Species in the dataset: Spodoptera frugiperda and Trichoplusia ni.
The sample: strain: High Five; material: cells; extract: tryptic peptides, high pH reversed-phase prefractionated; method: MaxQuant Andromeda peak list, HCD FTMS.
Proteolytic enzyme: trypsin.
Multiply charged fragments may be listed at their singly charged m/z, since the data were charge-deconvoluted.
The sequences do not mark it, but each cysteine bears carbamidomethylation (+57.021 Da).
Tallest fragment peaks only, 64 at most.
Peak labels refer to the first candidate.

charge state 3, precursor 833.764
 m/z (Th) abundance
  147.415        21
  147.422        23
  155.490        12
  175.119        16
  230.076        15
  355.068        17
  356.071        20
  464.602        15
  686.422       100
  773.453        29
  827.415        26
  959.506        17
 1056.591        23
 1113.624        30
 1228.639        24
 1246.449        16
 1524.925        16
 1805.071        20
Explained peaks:
* 175.119 = y1
* 686.422 = y6
* 773.453 = y7
* 1056.591 = y9
* 1113.624 = y10
* 1228.639 = y11
* 827.415 = b7
Top hit: VVEEEQLITVMDGPWSPTSLIR
Probability correct: 0.90
Modified residues: none
Calculated mass: 2498.2727 Da
Observed mass: 2498.270 Da
Residues the ladder does not order: V1-L7, I8-M11, P14-W15, P17-I21